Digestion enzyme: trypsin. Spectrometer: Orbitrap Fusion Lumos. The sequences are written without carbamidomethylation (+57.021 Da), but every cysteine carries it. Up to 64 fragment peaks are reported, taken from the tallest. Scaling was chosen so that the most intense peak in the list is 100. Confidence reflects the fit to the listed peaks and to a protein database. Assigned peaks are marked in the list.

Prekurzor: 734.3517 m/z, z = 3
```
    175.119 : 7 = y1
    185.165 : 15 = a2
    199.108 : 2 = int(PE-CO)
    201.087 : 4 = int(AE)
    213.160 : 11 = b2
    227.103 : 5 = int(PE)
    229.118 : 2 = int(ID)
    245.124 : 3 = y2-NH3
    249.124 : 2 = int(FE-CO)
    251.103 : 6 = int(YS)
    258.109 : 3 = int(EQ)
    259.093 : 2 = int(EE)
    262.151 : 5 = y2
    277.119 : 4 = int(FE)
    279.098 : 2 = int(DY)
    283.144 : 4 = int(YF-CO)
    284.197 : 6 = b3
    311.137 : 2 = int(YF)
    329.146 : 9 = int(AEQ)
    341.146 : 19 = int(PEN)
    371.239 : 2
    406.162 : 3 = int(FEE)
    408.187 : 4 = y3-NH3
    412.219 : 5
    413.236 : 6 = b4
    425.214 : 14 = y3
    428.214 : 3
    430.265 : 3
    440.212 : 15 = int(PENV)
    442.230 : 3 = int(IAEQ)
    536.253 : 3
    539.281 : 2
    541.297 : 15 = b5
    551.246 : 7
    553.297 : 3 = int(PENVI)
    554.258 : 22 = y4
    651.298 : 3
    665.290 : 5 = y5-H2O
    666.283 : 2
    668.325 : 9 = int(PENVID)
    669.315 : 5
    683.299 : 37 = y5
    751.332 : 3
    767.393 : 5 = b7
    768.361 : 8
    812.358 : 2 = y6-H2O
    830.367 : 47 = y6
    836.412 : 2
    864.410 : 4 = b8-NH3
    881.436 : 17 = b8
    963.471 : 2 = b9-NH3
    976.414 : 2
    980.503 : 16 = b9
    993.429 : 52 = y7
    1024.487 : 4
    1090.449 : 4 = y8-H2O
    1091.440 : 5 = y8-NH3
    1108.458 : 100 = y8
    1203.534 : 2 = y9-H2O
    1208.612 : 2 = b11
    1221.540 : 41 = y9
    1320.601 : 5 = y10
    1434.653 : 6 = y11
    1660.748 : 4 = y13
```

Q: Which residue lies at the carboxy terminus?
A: Arginine (R).

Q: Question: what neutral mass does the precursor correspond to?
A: M = (m/z − 1.00728) × 3 = 2200.033 Da.

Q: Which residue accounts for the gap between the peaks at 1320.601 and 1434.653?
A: The gap equals 114.052 and corresponds to asparagine (N), which has a residue mass of 114.043.

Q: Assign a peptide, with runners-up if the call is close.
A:
1) VIAEQPENVIDYFEEYSR, 99%

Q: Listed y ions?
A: y1, y2, y3, y4, y5, y6, y7, y8, y9, y10, y11 and y13.

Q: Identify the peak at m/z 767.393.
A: The signal at m/z 767.393 is annotated b7: the first 7 residues (VIAEQPE), charge 1+.

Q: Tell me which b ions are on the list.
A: b2, b3, b4, b5, b7, b8, b9 and b11.